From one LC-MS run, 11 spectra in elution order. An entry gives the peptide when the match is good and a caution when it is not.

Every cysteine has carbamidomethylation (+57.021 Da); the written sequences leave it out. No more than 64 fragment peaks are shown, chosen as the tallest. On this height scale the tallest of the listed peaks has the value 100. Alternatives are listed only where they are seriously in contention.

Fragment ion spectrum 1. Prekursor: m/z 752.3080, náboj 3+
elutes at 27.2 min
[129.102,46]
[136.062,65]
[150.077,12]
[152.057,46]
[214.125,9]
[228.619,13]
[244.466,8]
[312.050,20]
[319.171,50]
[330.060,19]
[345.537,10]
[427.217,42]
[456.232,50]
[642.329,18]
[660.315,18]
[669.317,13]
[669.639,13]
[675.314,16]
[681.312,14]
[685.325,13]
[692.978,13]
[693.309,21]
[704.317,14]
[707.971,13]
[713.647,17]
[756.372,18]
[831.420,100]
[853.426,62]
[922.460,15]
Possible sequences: {"ESLS[+79.9663]THTSPSQS[+79.9663]PNSVHGSR": "20%", "ESLSTHTS[+79.9663]PSQS[+79.9663]PNSVHGSR": "20%", "ES[+79.9663]LSTHTSPSQS[+79.9663]PNSVHGSR": "10%", "ESLST[+79.9663]HTSPSQS[+79.9663]PNSVHGSR": "5%"}
Same sequence; the site is what is uncertain.
Labelled peaks (best match): y3 = 319.17 | y4 = 456.23 | y4++ = 228.62 | y6 = 642.33 | y7 = 756.37 | y8 = 853.43 | y8++ = 427.22

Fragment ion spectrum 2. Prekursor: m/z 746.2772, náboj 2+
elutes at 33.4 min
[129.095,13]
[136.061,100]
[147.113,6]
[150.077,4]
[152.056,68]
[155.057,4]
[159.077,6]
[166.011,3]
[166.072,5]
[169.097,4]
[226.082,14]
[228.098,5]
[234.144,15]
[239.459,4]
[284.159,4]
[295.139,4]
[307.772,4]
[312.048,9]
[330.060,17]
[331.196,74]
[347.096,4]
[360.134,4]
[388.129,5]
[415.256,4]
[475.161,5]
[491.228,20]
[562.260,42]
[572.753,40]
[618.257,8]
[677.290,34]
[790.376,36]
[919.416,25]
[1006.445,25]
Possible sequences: {"TGS[+79.9663]CSELDACPSK": "98%"}
Mods: phosphorylation on S3; Elemental formula: C54H91N16O27PS2; Source protein: Kinesin-like protein KIF13A (KIF13A, Q9H1H9); Residues the ladder does not order: T1-G2, S3-C4
Labelled peaks: y1 = 147.11 | y2 = 234.14 | y3 = 331.20 | y4 = 491.23 | y5 = 562.26 | y6 = 677.29 | y7 = 790.38 | y8 = 919.42 | y9 = 1006.45 | b2 = 159.08 | y11-H3PO4++ = 618.26 | b3-H3PO4 = 228.10 | b4-H3PO4 = 388.13 | b5-H3PO4 = 475.16

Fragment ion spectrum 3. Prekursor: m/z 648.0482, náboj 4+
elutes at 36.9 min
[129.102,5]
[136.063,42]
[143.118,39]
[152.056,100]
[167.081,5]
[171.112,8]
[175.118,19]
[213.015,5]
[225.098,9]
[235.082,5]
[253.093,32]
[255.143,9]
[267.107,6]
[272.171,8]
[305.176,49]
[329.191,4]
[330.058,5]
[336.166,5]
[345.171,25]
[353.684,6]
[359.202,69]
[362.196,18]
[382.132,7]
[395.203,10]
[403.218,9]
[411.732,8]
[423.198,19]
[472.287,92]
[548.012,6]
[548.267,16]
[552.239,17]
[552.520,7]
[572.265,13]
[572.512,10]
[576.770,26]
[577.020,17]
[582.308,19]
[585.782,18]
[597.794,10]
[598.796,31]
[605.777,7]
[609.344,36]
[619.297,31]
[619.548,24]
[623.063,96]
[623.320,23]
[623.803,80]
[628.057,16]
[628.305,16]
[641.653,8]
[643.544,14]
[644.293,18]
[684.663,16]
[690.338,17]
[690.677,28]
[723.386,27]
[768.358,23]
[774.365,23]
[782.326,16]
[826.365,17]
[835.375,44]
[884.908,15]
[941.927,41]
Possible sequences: {"AVDHEETPVRYS[+79.9663]SSEVNHLSPR": "35%", "AVDHEETPVRYSS[+79.9663]SEVNHLSPR": "30%", "AVDHEETPVRYSSS[+79.9663]EVNHLSPR": "30%"}
Same sequence; the site is what is uncertain.
Source protein: Discoidin, CUB and LCCL domain-containing protein 2 (DCBLD2, Q96PD2)
Labelled peaks (best match): y1 = 175.12 | y2 = 272.17 | y3 = 359.20 | y4 = 472.29 | y5 = 609.34 | y5++ = 305.18 | y6 = 723.39 | y6++ = 362.20 | y7++ = 411.73 | b2 = 171.11 | b4 = 423.20 | b5 = 552.24 | b7 = 782.33 | y2-NH3 = 255.14 | y6-NH3++ = 353.68 | y7-NH3++ = 403.22 | y11-H3PO4++ = 597.79 | b15-H3PO4++ = 835.38 | b16-H3PO4++ = 884.91 | b17-H3PO4++ = 941.93 | a2 = 143.12 | a4 = 395.20 | parent-H2O++++ = 643.54 | DHE internal = 382.13

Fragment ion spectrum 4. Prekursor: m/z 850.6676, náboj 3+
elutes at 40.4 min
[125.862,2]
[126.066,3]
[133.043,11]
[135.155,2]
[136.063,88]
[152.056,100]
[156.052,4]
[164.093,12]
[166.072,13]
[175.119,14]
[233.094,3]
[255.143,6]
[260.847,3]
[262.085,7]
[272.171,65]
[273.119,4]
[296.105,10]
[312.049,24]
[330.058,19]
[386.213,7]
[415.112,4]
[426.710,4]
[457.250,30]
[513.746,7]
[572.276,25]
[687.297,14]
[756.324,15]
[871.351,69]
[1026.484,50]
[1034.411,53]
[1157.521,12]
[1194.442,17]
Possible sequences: {"GSQVTHSSLEMTCYDS[+79.9663]DDANPR": "99%"}
Mods: phosphorylation on S16; Elemental formula: C98H153N30O44PS2; Source protein: Neuron navigator 1 (NAV1, Q8NEY1); Residues the ladder does not order: G1-Q3, V4-E10, T12-S16
Labelled peaks: y1 = 175.12 | y2 = 272.17 | y3 = 386.21 | y4 = 457.25 | y5 = 572.28 | y6 = 687.30 | b3 = 273.12 | b10 = 1026.48 | b10++ = 513.75 | b11 = 1157.52 | y2-NH3 = 255.14 | y7-H3PO4 = 756.32 | y8-H3PO4 = 871.35 | y9-H3PO4 = 1034.41 | y10-H3PO4 = 1194.44 | MT internal = 233.09 | TC internal = 262.09 | C(cam) immonium = 133.04

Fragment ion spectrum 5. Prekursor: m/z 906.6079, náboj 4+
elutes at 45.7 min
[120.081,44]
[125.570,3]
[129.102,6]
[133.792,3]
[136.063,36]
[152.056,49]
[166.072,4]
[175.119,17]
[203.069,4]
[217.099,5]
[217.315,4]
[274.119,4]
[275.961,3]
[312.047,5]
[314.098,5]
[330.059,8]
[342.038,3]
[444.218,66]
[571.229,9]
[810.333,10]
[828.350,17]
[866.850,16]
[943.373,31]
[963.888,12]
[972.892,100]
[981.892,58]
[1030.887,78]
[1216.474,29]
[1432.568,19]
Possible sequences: {"DSGHGSTSVDSEGFSIPDTGSHCSSEYAASS[+79.9663]PGDR": "40%", "DSGHGSTSVDSEGFSIPDTGSHCSSEYAAS[+79.9663]SPGDR": "10%"}
Same sequence; the site is what is uncertain.
Labelled peaks (best match): y1 = 175.12 | y4 = 444.22 | y19++ = 1030.89 | b2 = 203.07 | b9 = 828.35 | b10 = 943.37 | b13 = 1216.47 | y19-H3PO4++ = 981.89 | b9-H2O = 810.33 | b12-H2O++ = 571.23 | b15-H2O = 1432.57 | F immonium = 120.08

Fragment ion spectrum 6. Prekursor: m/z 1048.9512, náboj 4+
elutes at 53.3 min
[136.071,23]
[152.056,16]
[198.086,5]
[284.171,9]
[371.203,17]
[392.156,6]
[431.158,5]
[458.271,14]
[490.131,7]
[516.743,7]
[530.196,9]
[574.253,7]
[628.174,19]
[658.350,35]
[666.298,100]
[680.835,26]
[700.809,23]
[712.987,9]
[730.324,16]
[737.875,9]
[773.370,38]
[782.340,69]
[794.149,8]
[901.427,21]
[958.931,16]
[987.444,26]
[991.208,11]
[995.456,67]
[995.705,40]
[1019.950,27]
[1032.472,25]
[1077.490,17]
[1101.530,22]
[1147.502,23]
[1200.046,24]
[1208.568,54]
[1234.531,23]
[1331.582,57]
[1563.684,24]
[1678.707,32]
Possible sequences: {"QS[+79.9663]PDHPTVGAGVLHITENGPTEVDYS[+79.9663]PSDMQDSSLSHK": "85%"}
Mods: phosphorylation on S2 and phosphorylation on S26; Elemental formula: C170H264N48O70P2S; Source protein: Microtubule-associated protein 1B (MAP1B, P46821); Residues the ladder does not order: Q1-T21, E22-S26, S33-L35, H37-K38
Labelled peaks: y2 = 284.17 | y3 = 371.20 | y6 = 658.35 | y7 = 773.37 | y8 = 901.43 | y9 = 1032.47 | y9++ = 516.74 | y10 = 1147.50 | y10++ = 574.25 | y11 = 1234.53 | y12 = 1331.58 | y12++ = 666.30 | b21+++ = 730.32 | y13-H3PO4++ = 700.81 | y14-H3PO4 = 1563.68 | y14-H3PO4++ = 782.34 | y15-H3PO4 = 1678.71 | b2-H3PO4 = 198.09 | b4-H2O = 490.13 | b5-NH3 = 628.17 | b18-NH3++ = 958.93 | b19-NH3++ = 987.44 | b23-H2O++ = 1200.05 | PSDM internal = 431.16

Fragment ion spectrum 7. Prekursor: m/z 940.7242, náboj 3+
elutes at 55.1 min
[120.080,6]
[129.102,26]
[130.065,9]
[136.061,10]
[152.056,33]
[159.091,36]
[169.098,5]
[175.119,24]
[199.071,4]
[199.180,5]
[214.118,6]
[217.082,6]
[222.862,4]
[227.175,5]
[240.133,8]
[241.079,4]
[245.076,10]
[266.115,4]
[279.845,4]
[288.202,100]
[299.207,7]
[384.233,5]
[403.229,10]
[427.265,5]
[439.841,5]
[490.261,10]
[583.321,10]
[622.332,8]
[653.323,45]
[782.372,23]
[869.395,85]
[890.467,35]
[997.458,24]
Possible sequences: {"VGGLGAQGPSGSS[+79.9663]EWEDEQSEYSDIR": "30%", "VGGLGAQGPSGS[+79.9663]SEWEDEQSEYSDIR": "30%", "VGGLGAQGPS[+79.9663]GSSEWEDEQSEYSDIR": "30%"}
Same sequence; the site is what is uncertain.
Source protein: Stanniocalcin-2 (STC2, O76061)
Labelled peaks (best match): y1 = 175.12 | y2 = 288.20 | y3 = 403.23 | y4 = 490.26 | y5 = 653.32 | y6 = 782.37 | y7 = 869.40 | y8 = 997.46 | b3 = 214.12 | b7 = 583.32 | b8-H2O = 622.33 | a2 = 129.10 | SE-H2O internal = 199.07 | SE internal = 217.08 | ED internal = 245.08 | W immonium = 159.09

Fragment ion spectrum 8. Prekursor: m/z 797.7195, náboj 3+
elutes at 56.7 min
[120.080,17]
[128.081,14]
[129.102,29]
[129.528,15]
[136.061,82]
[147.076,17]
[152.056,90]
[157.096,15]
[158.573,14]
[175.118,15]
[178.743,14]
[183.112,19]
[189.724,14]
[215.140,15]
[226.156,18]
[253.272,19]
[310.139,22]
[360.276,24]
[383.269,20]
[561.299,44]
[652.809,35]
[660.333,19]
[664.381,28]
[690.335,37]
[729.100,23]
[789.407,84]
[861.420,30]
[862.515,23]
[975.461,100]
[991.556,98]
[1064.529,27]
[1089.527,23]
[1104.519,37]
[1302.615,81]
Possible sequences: {"DRLPS[+79.9663]IVVEPTEGEVESGELR": "99%"}
Mods: phosphorylation on S5; Elemental formula: C98H164N27O40P; Source protein: Protein LBH (LBH, Q53QV2); Residues the ladder does not order: D1-V7, V8-E9, P10-T11, G13-E14, S17-L20
Labelled peaks: y1 = 175.12 | y5 = 561.30 | y6 = 690.34 | y7 = 789.41 | y9 = 975.46 | y10 = 1104.52 | y12 = 1302.62 | b7 = 861.42 | b9 = 1089.53 | b6-H3PO4 = 664.38 | b8-H3PO4 = 862.52 | b9-H3PO4 = 991.56

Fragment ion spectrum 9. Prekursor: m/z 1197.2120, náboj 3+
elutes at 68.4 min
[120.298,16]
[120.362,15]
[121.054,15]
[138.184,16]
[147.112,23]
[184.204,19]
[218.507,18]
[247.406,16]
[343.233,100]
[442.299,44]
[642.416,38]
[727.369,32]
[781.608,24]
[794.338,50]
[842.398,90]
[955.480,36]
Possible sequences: {"RAEQIEDINNTGTES[+79.9663]ASEEGDDS[+79.9663]LLITVVPVK": "10%", "RAEQIEDINNTGTESAS[+79.9663]EEGDDS[+79.9663]LLITVVPVK": "10%", "RAEQIEDINNTGTES[+79.9663]AS[+79.9663]EEGDDSLLITVVPVK": "5%", "RAEQIEDINNT[+79.9663]GTESASEEGDDS[+79.9663]LLITVVPVK": "5%"}
Same sequence; the site is what is uncertain.
Labelled peaks (best match): y1 = 147.11 | y3 = 343.23 | y4 = 442.30 | y6 = 642.42 | b6 = 727.37 | b7 = 842.40 | b8 = 955.48

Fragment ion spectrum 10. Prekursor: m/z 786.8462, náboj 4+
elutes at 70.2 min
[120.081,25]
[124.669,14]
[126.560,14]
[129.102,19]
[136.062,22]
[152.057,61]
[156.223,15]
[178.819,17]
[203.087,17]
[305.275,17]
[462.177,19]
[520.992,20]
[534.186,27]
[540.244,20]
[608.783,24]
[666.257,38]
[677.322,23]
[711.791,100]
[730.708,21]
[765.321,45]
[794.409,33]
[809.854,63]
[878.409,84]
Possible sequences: {"RGS[+79.9663]S[+79.9663]PDVHALLEITEESDAVLVDKSDSD": "55%"}
Labelled peaks: y6 = 666.26 | y7 = 765.32 | y8 = 878.41 | b9++ = 534.19 | b12++ = 711.79 | b14-H2O++ = 809.85

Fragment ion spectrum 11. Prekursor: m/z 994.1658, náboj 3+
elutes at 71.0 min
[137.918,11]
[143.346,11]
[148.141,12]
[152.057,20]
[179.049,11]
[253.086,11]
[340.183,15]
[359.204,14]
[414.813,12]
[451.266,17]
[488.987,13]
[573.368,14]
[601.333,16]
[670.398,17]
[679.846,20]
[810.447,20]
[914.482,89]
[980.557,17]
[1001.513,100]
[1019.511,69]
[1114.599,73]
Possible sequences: {"ISLHPIEDNPIEEIS[+79.9663]VLSPEDLEAIK": "90%"}
Mods: phosphorylation on S15; Elemental formula: C129H211N30O48P; Source protein: Structural maintenance of chromosomes protein 4 (SMC4, Q9NTJ3); Residues the ladder does not order: I1-H4, P5-N9, P10-E12, E13-V16, P19-K26
Labelled peaks: y8 = 914.48 | y9 = 1001.51 | y10 = 1114.60 | b4 = 451.27 | b9 = 1019.51 | b12++ = 679.85

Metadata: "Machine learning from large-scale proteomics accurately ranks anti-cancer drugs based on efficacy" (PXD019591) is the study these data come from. Taxon: Homo sapiens. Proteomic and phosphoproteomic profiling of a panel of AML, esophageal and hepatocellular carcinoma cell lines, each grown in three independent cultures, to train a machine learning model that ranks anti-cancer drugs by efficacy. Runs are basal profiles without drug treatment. Experimental condition: material: cancer cell line. For digestion, trypsin was used. Measured on Q Exactive Plus.